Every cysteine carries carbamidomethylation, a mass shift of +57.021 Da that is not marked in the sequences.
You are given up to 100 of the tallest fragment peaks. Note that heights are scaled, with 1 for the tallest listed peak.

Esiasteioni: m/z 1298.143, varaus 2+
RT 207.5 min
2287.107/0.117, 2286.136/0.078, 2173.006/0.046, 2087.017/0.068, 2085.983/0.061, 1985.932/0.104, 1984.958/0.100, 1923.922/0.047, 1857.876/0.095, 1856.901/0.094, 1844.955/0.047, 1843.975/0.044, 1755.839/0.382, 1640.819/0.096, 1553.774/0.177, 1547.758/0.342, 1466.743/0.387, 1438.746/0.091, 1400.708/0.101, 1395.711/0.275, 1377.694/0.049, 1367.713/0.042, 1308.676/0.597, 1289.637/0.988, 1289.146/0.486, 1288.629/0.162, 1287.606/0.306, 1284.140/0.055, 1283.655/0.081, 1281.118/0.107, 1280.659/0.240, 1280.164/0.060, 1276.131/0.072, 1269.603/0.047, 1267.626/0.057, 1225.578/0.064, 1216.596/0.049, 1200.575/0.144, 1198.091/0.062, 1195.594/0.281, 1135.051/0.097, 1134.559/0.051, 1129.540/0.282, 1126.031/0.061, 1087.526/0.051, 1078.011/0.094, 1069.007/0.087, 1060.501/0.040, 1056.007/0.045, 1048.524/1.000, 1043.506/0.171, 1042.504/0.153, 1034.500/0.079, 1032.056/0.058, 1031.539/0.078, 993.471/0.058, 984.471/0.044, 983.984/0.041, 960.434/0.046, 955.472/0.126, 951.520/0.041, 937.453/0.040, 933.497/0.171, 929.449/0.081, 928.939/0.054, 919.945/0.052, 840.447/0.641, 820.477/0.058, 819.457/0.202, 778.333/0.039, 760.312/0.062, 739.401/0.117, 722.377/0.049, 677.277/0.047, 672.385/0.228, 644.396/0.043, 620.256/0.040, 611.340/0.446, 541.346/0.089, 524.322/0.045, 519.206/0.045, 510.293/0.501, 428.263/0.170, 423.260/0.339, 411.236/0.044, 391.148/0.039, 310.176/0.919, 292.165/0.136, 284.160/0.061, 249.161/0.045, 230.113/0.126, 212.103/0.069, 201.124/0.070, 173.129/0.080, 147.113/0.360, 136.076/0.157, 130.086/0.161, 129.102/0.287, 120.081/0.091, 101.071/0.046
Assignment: SLARLMFNDFLSASSDTQTSLYK 0.99
Modifications: none | Monoisotopic mass: 2594.2687 Da | Backbone bonds with an ion: 20 of 22 | Species: Homo sapiens | Order taken from the database: S1-L2, A3-R4
Explained peaks:
101.071  immonium Q
120.081  immonium F
129.102  y1-H2O
130.086  y1-NH3
136.076  immonium Y
147.113  y1
173.129  a2
201.124  b2
212.103  internal TQ-H2O
230.113  internal TQ
292.165  y2-H2O
310.176  y2
391.148  internal SSDT
411.236  b4-NH3
423.260  y3
428.263  b4
510.293  y4
524.322  b5-NH3
541.346  b5
611.340  y5
644.396  a6
672.385  b6
722.377  y6-NH3
739.401  y6
819.457  b7
840.447  y7
919.945  b17-H2O^2
928.939  b17^2
929.449  b17^2 M+1
933.497  b8
955.472  y8
984.471  b18-NH3^2
1034.500  b19-H2O^2
1042.504  y9
1043.506  b19^2
1048.524  b9
1078.011  b20-H2O^2
1129.540  y10
1134.559  b21-H2O^2
1135.051  b21-NH3^2
1195.594  b10
1198.091  y21^2
1200.575  y11
1269.603  y12-H2O
1287.606  y12
1289.146  parent-H2O^2
1289.637  parent-NH3^2
1308.676  b11
1367.713  a12
1377.694  b12-H2O
1395.711  b12
1438.746  a13
1466.743  b13
1547.758  y14
1553.774  b14
1640.819  b15
1755.839  b16
1856.901  b17
1984.958  b18
2085.983  b19
2173.006  b20

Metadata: The sample was obtained from Homo sapiens. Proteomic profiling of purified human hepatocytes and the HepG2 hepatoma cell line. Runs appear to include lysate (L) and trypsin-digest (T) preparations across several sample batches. The enzyme used for digestion was trypsin. Fragmentation used: HCD.